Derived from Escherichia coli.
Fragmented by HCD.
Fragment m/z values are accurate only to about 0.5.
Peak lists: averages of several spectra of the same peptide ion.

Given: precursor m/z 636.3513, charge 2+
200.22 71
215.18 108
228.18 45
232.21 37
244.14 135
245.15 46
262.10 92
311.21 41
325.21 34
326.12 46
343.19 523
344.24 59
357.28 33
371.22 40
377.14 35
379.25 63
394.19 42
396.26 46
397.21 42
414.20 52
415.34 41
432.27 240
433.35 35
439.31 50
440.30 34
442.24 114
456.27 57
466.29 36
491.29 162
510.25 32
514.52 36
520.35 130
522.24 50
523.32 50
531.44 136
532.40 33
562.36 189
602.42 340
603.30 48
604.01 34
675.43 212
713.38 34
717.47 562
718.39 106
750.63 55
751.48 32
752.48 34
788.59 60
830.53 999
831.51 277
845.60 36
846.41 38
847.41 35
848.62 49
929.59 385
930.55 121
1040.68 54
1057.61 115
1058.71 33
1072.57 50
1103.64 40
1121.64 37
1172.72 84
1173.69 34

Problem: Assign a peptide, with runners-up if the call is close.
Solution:
#1 VDQVLDAVGISR: 99%

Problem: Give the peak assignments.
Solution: y8 830.53, y7 717.47, b3 343.19, y9 929.59, y6 602.42, y8 isotope 831.51, y4 432.27, y5 531.44, y2-H2O 244.14, y10-H2O(2+) 520.35, y9 isotope 930.55, y10 1057.61, b4 442.24, b2 215.18, y7 isotope 718.39, y2 262.10, y11 1172.72, y10-NH3 1040.68, y6 isotope 603.30, b3-NH3 326.12, y4 isotope 433.35, y11 isotope 1173.69, b3-H2O 325.21, y3-H2O 357.28, y10 isotope 1058.71, y5 isotope 532.40

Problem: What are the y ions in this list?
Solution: y2, y4, y5, y6, y7, y8, y9, y10 and y11.

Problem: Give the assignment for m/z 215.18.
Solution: The peak at m/z 215.18 comes from b2, that is, the first 2 residues (VD), charge 1+.

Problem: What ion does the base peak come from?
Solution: It is y8 at m/z 830.53: the last 8 residues (LDAVGISR), charge 1+.

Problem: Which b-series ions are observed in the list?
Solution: b2, b3 and b4.